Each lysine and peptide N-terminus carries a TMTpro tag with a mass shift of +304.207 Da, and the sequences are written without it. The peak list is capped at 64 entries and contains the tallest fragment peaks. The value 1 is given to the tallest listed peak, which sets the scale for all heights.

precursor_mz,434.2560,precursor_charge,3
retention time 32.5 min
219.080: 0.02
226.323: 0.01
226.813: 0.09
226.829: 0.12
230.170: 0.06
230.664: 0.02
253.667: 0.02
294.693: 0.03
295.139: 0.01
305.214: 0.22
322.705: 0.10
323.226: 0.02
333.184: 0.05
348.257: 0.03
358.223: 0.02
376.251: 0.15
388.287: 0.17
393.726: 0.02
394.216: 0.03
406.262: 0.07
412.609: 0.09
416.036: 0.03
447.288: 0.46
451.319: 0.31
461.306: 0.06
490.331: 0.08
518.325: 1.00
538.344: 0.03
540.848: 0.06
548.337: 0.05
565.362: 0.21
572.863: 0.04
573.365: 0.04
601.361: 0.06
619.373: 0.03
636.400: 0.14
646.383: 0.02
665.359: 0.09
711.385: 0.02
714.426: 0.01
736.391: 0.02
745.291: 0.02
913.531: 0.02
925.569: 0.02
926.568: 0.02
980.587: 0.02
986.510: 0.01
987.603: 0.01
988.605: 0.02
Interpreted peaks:
b3: 518.325
b2: 447.288
y1: 451.319
intact tag: 305.214
y2: 565.362
b1: 376.251
y3: 636.400
b4: 665.359
a3: 490.331
b4-CH4SO: 601.361
y2-NH3: 548.337
y3-NH3: 619.373
a1: 348.257
int AM[Oxidation]: 219.080
b5: 736.391
Rank 1: AAAM[Oxidation]ANK
Probability: 0.99
Modifications: oxidation on M4
Monoisotopic mass: 1299.7466 Da
Precursor error: -0.3 ppm
Cleavages seen: 6 of 6
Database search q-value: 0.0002
Residues the ladder does not order: none

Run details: The protease here was trypsin. MS/MS acquired on Orbitrap Fusion Lumos.